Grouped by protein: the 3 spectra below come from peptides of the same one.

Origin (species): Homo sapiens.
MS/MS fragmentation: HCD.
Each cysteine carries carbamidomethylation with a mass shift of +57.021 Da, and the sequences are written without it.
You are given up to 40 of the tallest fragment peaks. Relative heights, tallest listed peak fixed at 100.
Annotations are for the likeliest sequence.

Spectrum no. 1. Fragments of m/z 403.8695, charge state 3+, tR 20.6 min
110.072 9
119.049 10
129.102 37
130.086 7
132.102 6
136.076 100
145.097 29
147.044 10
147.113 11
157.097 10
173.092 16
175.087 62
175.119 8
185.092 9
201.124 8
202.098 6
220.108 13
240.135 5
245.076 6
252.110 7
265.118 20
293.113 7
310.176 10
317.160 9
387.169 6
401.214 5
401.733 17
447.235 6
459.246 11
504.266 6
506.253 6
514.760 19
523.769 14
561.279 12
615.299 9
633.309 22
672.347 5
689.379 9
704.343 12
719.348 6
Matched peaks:
- 147.113: y1
- 310.176: y2
- 447.235: y3
- 561.279: y4
- 689.379: y5
- 401.733: y6++
- 459.246: y7++
- 523.769: y8++
- 293.113: b2
- 129.102: y1-H2O
- 130.086: y1-NH3
- 672.347: y5-NH3
- 514.760: y8-H2O++
- 265.118: a2
- 245.076: int ED
- 252.110: int NH
- 110.072: immonium H
- 136.076: immonium Y
Proposed sequence: YEDLKNHYK (99%)

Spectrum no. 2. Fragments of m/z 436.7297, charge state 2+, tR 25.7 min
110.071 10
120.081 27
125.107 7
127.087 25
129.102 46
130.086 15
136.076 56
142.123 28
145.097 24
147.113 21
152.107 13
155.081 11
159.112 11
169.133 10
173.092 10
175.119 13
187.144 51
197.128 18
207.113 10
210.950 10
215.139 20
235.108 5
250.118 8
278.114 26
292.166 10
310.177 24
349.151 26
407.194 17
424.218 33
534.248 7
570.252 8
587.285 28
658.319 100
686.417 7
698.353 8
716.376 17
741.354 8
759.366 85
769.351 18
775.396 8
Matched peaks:
- 147.113: y1
- 310.177: y2
- 424.218: y3
- 587.285: y4
- 658.319: y5
- 759.366: y6
- 215.139: b2
- 129.102: y1-H2O
- 130.086: y1-NH3
- 292.166: y2-H2O
- 407.194: y3-NH3
- 570.252: y4-NH3
- 741.354: y6-H2O
- 197.128: b2-H2O
- 187.144: a2
- 145.097: int TA-CO
- 155.081: int TA-H2O
- 173.092: int TA
- 207.113: int AY-CO
- 235.108: int AY
- 250.118: int YN-CO
- 278.114: int YN
- 349.151: int AYN
- 136.076: immonium Y
Proposed sequence: LTAYNYK (99%)

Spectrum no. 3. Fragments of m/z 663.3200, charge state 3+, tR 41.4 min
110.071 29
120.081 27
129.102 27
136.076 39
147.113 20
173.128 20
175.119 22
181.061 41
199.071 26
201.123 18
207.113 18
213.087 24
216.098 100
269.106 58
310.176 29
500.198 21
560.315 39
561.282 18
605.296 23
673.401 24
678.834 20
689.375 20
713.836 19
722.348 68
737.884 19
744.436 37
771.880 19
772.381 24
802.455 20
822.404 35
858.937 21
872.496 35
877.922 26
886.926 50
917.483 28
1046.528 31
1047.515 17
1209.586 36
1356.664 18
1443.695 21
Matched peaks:
- 147.113: y1
- 310.176: y2
- 561.282: y4
- 689.375: y5
- 802.455: y6
- 917.483: y7
- 1046.528: y8
- 1209.586: y9
- 605.296: y9++
- 1356.664: y10
- 678.834: y10++
- 1443.695: y11
- 722.348: y11++
- 771.880: y12++
- 822.404: y13++
- 886.926: y14++
- 216.098: b2
- 129.102: y1-H2O
- 713.836: y11-NH3++
- 877.922: y14-H2O++
- 199.071: b2-NH3
- 173.128: int TV-CO
- 201.123: int TV
- 110.071: immonium H
- 120.081: immonium F
- 136.076: immonium Y
- 772.381: y12++ iso1
Proposed sequence: SQETVSFYEDLKNHYK (99%)

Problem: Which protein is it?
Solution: Multiple inositol polyphosphate phosphatase 1 (MINPP1, Q9UNW1).

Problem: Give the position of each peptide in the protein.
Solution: LTAYNYK (390-396), SQETVSFYEDLKNHYK (448-463), YEDLKNHYK (455-463).

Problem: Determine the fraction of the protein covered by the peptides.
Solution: They cover 23 of 487 residues (5%).